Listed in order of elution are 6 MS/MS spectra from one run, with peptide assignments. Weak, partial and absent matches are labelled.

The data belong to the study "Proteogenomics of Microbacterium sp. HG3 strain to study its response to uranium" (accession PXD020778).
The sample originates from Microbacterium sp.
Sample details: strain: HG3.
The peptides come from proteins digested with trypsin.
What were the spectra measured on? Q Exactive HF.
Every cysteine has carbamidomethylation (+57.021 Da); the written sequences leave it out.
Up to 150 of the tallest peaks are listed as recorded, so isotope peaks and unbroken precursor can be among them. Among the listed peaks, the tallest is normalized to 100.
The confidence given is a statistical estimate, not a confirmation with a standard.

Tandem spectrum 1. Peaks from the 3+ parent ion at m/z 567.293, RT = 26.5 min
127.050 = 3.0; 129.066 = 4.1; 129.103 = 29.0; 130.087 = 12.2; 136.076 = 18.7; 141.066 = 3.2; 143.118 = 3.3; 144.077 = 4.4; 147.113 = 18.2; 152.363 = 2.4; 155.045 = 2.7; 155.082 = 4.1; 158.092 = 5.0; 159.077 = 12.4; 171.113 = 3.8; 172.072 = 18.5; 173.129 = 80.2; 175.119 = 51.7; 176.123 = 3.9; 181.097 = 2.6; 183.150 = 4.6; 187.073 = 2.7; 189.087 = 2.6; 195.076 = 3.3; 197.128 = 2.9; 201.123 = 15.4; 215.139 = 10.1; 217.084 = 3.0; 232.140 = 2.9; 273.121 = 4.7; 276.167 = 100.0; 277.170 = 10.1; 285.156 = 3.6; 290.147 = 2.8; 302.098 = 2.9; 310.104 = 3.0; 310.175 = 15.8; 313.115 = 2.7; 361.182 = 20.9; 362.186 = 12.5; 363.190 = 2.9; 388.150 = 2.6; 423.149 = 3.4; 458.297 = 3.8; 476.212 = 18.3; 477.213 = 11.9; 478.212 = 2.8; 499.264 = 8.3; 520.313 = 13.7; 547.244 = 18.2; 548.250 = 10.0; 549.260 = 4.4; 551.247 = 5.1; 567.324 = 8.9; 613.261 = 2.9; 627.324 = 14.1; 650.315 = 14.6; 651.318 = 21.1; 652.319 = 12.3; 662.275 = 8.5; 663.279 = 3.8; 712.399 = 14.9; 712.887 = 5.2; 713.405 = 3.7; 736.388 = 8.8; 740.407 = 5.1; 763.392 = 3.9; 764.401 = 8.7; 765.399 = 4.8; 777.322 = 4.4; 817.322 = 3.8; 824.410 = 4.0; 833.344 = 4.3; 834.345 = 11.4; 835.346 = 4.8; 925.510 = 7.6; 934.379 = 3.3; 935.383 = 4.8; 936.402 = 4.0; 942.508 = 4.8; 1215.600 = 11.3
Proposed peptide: AFAALMQHIAAVDADR 55%; or SLNGIDEENNRPTLK 10%
Fragment assignments under the best match:
y1-NH3	158.09
y1	175.12
y1 M+1	176.12
y3^2+	181.10
y2-NH3	273.12
b3	290.15
b4	361.18
y4	476.21
y4 M+1	477.21
y4 M+2	478.21
b15^2+	763.39

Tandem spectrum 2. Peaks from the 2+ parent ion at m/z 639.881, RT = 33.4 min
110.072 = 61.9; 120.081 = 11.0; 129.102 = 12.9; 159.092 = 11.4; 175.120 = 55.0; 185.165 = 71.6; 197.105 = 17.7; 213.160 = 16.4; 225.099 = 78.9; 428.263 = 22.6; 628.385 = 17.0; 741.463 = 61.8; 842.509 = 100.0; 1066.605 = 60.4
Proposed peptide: LVSHTLSIGPVR 99%
Intensity explained: 94%
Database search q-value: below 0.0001
Fragment assignments:
imm(H)	110.07
y1	175.12
a2	185.17
int(SH-CO)	197.11
b2	213.16
int(SH)	225.10
y4	428.26
y6	628.39
y7	741.46
y8	842.51
y10	1066.61

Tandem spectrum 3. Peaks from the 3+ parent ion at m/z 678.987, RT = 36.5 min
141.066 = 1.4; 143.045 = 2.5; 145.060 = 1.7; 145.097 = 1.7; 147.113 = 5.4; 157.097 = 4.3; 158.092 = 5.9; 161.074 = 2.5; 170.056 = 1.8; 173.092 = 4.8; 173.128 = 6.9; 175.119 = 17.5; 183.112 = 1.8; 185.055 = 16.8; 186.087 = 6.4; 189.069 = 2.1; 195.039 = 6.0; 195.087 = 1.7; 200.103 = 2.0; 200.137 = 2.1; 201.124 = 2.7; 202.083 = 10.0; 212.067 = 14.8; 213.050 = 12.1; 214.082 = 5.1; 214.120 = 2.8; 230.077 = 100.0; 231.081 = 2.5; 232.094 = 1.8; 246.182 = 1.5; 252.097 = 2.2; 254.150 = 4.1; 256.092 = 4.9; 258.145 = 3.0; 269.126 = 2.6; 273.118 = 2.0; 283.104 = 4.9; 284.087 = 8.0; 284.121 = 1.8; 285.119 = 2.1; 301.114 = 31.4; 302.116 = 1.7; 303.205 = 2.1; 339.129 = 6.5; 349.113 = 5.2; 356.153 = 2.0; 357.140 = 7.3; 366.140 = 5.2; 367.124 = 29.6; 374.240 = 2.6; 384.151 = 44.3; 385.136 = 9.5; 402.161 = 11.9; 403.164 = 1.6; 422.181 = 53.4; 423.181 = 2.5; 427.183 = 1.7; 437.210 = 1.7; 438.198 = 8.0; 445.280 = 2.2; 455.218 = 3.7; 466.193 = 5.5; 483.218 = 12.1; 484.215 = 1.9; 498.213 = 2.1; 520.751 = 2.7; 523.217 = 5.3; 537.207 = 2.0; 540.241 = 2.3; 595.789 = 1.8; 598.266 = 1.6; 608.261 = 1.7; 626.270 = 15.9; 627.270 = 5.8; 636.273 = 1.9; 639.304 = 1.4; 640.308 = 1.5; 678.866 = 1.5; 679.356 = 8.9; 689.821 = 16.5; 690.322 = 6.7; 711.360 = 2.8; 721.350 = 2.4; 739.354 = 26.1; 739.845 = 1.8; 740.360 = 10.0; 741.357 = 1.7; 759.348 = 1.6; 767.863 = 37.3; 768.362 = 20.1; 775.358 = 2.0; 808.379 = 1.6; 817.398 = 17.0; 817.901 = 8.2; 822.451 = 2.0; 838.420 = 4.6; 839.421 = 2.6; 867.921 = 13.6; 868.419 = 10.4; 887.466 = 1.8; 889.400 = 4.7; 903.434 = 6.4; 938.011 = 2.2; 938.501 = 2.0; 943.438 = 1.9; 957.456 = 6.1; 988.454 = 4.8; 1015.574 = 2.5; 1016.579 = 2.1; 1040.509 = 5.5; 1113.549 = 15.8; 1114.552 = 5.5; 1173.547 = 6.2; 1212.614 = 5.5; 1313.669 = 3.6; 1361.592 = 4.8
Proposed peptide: DNATVGVGMGQVNRVDSCR 99%
Intensity explained: 67%
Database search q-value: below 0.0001
Fragment assignments:
int(AT-CO)	145.10
int(VG)	157.10
y1-NH3	158.09
int(GM-CO)	161.07
int(AT)	173.09
int(TV-CO)	173.13
y1	175.12
int(TV-H2O)	183.11
int(NA)	186.09
int(GM)	189.07
int(TV)	201.12
a2	202.08
b2-H2O	212.07
b2-NH3	213.05
int(VN)	214.12
b2	230.08
b2 M+1	231.08
int(TVG)	258.15
a3	273.12
b3-H2O	283.10
b3-NH3	284.09
b3	301.11
b3 M+1	302.12
b4-H2O	384.15
b4-NH3	385.14
b4	402.16
b4 M+1	403.16
y3	422.18
y3 M+1	423.18
b5-H2O	483.22
y4	537.21
b6-H2O	540.24
y10^2+	595.79
y5	636.27
b7-H2O	639.30
y12^2+	689.82
y12^2+ M+1	690.32
y13^2+	739.35
y14-NH3^2+	759.35
y14^2+	767.86
y14^2+ M+1	768.36
y6-NH3	775.36
y15^2+	817.40
y15^2+ M+1	817.90
y16^2+	867.92
y16^2+ M+1	868.42
y7-NH3	889.40
y17^2+	903.43
y8-NH3	988.45
y10-NH3	1173.55
y12-NH3	1361.59

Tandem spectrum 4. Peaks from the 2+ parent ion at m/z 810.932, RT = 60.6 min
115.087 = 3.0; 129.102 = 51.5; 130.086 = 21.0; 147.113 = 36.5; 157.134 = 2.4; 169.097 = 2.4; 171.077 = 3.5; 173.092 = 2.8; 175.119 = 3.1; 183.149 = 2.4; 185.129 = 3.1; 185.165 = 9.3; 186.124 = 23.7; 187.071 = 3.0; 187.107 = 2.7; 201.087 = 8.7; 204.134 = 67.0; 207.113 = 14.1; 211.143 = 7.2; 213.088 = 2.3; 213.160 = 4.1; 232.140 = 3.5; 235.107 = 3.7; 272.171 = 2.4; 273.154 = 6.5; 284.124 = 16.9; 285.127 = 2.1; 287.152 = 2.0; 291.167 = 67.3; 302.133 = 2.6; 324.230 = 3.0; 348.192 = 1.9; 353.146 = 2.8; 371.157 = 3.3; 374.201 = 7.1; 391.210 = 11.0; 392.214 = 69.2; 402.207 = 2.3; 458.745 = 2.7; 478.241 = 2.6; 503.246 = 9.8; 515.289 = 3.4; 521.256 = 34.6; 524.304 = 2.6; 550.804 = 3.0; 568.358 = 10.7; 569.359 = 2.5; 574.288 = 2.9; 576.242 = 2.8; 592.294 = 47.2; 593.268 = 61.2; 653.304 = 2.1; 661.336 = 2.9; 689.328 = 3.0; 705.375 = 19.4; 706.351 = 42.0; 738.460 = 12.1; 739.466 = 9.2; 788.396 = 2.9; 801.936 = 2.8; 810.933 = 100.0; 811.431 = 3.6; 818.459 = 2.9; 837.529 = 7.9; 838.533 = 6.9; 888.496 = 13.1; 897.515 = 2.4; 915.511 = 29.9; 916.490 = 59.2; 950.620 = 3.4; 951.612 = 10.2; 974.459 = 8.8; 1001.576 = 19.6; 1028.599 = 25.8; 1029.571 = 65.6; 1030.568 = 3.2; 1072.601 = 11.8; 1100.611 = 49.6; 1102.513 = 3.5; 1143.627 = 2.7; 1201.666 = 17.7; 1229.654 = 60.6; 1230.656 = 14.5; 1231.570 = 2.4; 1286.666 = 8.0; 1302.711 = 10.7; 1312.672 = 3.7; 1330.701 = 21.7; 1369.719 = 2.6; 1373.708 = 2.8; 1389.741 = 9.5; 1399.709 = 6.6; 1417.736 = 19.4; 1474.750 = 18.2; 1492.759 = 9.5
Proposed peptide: SFRSDLPLLAETSGK 99%
Intensity explained: 86%
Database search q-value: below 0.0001
Fragment assignments:
y1-H2O	129.10
y1-NH3	130.09
y1	147.11
int(LA-CO)	157.13
int(AE-CO)	173.09
int(LP-CO)	183.15
int(LA)	185.13
y2-H2O	186.12
y2-NH3	187.11
int(AE)	201.09
y2	204.13
a2	207.11
int(LP)	211.14
b2	235.11
y3-H2O	273.15
int(AET-H2O)	284.12
int(AET-H2O) M+1	285.13
y3	291.17
int(AET)	302.13
int(LPL)	324.23
y4-H2O	374.20
b3	391.21
y4	392.21
b7^2+	402.21
b8^2+	458.75
b4	478.24
y5-H2O	503.25
b9^2+	515.29
y5	521.26
int(PLLAE)	524.30
b10^2+	550.80
y6-H2O	574.29
b5-NH3	576.24
y6	592.29
b5	593.27
b6-NH3	689.33
y7	705.38
b6	706.35
precursor^2+	810.93
precursor^2+ M+1	811.43
y8	818.46
a8	888.50
y9	915.51
b8	916.49
a9	1001.58
y10	1028.60
b9	1029.57
b9 M+1	1030.57
b10	1100.61
y11	1143.63
b11	1229.65
b11 M+1	1230.66
a12	1302.71
b12	1330.70
a13	1389.74
b13-H2O	1399.71
b13	1417.74
b14	1474.75

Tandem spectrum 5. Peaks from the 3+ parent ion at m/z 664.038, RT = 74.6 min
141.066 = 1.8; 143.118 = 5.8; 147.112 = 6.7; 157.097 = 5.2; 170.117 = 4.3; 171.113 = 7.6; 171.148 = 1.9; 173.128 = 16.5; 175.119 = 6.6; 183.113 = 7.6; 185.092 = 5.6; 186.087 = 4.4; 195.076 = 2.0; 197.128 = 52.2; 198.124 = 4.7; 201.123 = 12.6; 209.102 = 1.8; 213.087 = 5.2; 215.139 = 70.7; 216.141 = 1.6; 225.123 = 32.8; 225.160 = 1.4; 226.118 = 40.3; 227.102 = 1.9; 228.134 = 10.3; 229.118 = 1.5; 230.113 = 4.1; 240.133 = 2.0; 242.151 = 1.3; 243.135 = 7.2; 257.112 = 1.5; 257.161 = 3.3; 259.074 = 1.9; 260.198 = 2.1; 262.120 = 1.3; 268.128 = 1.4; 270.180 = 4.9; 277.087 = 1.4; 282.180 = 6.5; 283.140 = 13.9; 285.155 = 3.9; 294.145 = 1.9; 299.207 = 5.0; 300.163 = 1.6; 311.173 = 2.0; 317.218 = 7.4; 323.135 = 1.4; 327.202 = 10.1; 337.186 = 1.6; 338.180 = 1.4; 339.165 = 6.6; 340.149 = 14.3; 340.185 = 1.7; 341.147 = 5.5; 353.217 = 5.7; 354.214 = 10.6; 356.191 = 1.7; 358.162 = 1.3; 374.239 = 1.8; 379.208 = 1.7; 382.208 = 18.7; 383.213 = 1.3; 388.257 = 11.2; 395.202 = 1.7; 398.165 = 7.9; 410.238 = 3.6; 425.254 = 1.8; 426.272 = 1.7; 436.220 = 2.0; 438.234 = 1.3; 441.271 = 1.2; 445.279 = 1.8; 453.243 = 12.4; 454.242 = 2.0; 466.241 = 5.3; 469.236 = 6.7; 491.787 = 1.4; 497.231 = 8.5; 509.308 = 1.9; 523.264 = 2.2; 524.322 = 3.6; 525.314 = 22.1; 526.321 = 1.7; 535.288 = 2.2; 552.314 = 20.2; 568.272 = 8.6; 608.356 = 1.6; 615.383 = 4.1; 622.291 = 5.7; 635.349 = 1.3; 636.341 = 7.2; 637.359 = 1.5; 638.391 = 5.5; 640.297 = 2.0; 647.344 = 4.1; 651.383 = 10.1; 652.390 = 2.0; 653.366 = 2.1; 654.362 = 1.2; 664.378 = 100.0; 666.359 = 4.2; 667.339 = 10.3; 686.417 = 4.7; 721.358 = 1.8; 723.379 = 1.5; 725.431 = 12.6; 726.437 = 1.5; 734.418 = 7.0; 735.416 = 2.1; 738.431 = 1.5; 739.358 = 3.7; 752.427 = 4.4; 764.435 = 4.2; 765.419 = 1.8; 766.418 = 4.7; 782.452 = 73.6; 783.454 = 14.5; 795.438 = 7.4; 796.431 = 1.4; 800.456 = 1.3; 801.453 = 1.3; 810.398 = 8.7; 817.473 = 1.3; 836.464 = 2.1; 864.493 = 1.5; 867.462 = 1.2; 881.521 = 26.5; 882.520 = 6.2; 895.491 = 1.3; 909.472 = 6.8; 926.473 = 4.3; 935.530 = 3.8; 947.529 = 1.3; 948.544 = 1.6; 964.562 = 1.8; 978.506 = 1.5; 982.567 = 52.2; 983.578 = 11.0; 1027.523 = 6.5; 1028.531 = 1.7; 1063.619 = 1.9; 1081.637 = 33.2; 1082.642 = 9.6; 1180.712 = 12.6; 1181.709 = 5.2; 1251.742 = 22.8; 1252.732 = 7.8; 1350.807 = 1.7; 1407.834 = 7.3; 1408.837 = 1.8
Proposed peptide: EIDPQGVAVVTVGSIHAGLK 99%
Intensity explained: 63%
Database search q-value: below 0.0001
Fragment assignments:
int(VA-CO)	143.12
y1	147.11
int(GV)	157.10
int(VA)	171.11
int(DP-CO)	185.09
int(QG)	186.09
int(PQ-CO)	198.12
int(HA)	209.10
int(DP)	213.09
a2	215.14
a2 M+1	216.14
b2-H2O	225.12
int(PQ)	226.12
int(GVA)	228.13
int(ID)	229.12
int(AGL)	242.15
b2	243.14
y2	260.20
int(VAV)	270.18
int(PQG)	283.14
int(QGV)	285.16
y3-H2O	299.21
y3	317.22
int(GVAV)	327.20
int(SIH)	338.18
b3-H2O	340.15
int(DPQ)	341.15
y7-H2O^2+	354.21
int(QGVA)	356.19
b3	358.16
int(IHAG)	379.21
int(PQGV)	382.21
int(PQGV) M+1	383.21
y4	388.26
int(GSIH)	395.20
int(DPQG)	398.17
int(PQGVA)	453.24
int(PQGVA) M+1	454.24
y10^2+	491.79
y5	525.31
y5 M+1	526.32
int(PQGVAV)	552.31
b6-H2O	622.29
y6	638.39
b6	640.30
b7-H2O	721.36
y7	725.43
y7 M+1	726.44
b7	739.36
y8-H2O	764.44
y8-NH3	765.42
y8	782.45
y8 M+1	783.45
b8	810.40
y9-NH3	864.49
y9	881.52
y9 M+1	882.52
b9	909.47
y10-H2O	964.56
y10	982.57
y10 M+1	983.58
y11-H2O	1063.62
y11	1081.64
y11 M+1	1082.64
y12	1180.71
y12 M+1	1181.71
y13	1251.74
y14	1350.81
y15	1407.83
y15 M+1	1408.84
Likely also present: LSVTMGSYSLLR (2+), giving y1 175.12, b2 201.12, y5 651.38, y7 795.44, y8 926.47, y9 1027.52

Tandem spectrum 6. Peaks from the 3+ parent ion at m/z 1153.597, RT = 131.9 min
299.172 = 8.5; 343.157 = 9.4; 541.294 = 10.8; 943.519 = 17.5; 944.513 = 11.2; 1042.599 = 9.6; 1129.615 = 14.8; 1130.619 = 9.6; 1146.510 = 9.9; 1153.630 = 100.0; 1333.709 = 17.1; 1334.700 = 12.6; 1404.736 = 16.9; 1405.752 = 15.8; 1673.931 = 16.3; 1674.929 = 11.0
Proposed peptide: AILDAGVGFVPEDRTEDGLVAGFSVAENLILDR 30%; or AILDAGVGFVPEDRTEDGIVAGFSVAENLILDR 30%
Fragment assignments under the best match:
int(DAGV)	343.16
b6	541.29
b10	943.52
y9	1042.60
y10	1129.62
y10 M+1	1130.62
y12	1333.71
y13	1404.74
y16	1673.93
y16 M+1	1674.93